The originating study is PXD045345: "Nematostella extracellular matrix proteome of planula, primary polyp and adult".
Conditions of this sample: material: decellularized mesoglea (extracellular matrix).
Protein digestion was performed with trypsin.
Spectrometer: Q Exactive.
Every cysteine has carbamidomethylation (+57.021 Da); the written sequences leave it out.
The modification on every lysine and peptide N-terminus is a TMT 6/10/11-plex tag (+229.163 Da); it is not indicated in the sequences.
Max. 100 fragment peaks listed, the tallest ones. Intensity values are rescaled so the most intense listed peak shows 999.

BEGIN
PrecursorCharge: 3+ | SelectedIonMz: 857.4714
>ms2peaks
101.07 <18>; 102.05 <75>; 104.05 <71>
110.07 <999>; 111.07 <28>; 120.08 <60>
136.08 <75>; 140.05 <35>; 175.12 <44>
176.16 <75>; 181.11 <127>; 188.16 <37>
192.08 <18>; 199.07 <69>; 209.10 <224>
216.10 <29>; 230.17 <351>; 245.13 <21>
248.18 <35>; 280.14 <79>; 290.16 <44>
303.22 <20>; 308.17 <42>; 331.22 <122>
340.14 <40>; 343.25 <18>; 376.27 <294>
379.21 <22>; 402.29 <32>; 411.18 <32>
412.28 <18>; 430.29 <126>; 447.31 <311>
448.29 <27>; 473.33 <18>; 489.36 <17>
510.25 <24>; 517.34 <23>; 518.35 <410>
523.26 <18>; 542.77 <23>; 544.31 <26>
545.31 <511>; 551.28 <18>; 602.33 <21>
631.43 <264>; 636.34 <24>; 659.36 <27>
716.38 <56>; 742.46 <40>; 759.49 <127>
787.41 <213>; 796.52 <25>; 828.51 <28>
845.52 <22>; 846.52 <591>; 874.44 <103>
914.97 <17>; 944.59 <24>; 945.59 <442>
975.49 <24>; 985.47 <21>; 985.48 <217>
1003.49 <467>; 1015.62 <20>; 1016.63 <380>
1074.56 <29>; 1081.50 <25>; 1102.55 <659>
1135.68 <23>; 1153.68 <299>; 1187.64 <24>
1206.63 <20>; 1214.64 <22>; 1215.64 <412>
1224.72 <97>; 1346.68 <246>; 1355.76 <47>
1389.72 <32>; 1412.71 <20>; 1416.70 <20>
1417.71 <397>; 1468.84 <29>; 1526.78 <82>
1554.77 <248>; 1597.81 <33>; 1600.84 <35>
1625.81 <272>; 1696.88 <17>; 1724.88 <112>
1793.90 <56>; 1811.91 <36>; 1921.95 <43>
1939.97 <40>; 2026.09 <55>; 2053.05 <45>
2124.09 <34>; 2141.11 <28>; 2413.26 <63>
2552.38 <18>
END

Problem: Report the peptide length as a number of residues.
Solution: 22 residues long.

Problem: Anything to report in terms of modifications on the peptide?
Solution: Yes, list deamidation on N3.

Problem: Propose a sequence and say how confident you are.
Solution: TVN(+0.98)GGGASEVLMAHAVSQLAAK
Est. probability: 0.99

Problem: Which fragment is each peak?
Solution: 110.07 [H immonium]; 1102.55 [b(10)]; 846.52 [y(6)]; 545.31 [b(3)]; 1003.49 [b(9)]; 945.59 [y(7)]; 1215.64 [b(11)]; 518.35 [y(3)]; 1417.71 [b(13)]; 1016.63 [y(8)]; 230.17 [cleaved tag]; 447.31 [y(2)]; 1153.68 [y(9)]; 376.27 [y(1)]; 1625.81 [b(15)]; 631.43 [y(4)]; 1554.77 [b(14)]; 1346.68 [b(12)]; 209.10 [int AH]; 985.48 [b(9)-18]; 787.41 [b(7)]; 759.49 [y(5)]; 181.11 [int AH-28]; 430.29 [b(2)]; 331.22 [b(1)]; 1724.88 [b(16)]; 874.44 [b(8)]; 1224.72 [y(10)]; 1526.78 [a(14)]; 280.14 [int AHA]; 102.05 [E immonium]; 104.05 [M immonium]; 1793.90 [b(17)-18]; 716.38 [b(6)]; 2026.09 [y(19)]; 1355.76 [y(11)]; 2053.05 [b(19)]; 1921.95 [b(18)-18]; 308.17 [int HAV]; 742.46 [y(5)-17]; 340.14 [int MAH]; 1939.97 [b(18)]; 1811.91 [b(17)]; 2124.09 [b(20)]; 1597.81 [a(15)]; 1389.72 [a(13)]; 402.29 [a(2)]; 411.18 [int MAHA]; 1468.84 [y(12)]; 1074.56 [a(10)]; 216.10 [int SQ]; 111.07 [H immonium iso1]; 828.51 [y(6)-18]; 2141.11 [y(20)]; 659.36 [b(5)]; 1187.64 [a(11)]; 975.49 [a(9)]; 1135.68 [y(9)-18]; 379.21 [int AHAV]; 602.33 [b(4)]; 245.13 [int LM]; 303.22 [a(1)]; 412.28 [b(2)-18]; 101.07 [Q immonium]; 1696.88 [a(16)]

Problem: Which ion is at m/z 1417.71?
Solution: m/z 1417.71 is assigned as b(13), that is, the first 13 residues (TVNGGGASEVLMA), charge 1+.

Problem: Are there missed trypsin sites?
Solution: None.